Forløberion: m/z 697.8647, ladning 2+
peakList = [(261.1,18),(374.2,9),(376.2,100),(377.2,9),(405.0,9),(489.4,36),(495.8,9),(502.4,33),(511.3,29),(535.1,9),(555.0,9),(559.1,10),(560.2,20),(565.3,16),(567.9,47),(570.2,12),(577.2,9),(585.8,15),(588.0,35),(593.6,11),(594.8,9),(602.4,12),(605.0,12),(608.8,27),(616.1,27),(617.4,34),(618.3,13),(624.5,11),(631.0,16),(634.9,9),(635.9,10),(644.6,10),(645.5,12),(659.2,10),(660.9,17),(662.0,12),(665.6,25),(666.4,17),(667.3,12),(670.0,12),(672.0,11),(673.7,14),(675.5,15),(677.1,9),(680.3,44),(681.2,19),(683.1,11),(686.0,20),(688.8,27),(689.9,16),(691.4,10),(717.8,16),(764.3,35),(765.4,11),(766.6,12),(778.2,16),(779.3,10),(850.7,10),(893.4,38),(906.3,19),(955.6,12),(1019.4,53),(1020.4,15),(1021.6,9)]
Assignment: MEIQEM[Oxidation]QLK[TMT6plex] (fair, 65%) / MELQEM[Oxidation]QLK[TMT6plex] (speculative, 30%)
Observed mass: 1393.715 Da
Ions assigned (top candidate): 376.2 [y1], 489.4 [y2], 617.4 [y3], 764.3 [y4], 893.4 [y5], 511.3 [y6²⁺], 567.9 [y7²⁺], 261.1 [b2], 374.2 [b3], 778.2 [b6], 906.3 [b7], 1019.4 [b8], 502.4 [b4 or y6-H2O²⁺], 688.8 [p-H2O²⁺], 377.2 [y1+i], 618.3 [y3+i], 765.4 [y4+i], 779.3 [b6+i], 1020.4 [b8+i]

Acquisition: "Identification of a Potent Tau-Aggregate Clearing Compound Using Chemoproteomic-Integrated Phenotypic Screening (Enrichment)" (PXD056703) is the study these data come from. Sample source (organism): Homo sapiens. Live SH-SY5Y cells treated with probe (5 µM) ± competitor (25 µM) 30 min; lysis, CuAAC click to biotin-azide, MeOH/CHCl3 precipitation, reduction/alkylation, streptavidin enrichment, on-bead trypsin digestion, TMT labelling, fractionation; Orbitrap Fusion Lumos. Sample conditions: strain: SH-SY5Y; material: cell lysate; extract: streptavidin enrichment of probe-labelled proteins. Digestion of the proteins employed trypsin. Which instrument and fragmentation? Orbitrap Fusion Lumos and CID. The fragment scans are low resolution (about ±0.5 m/z).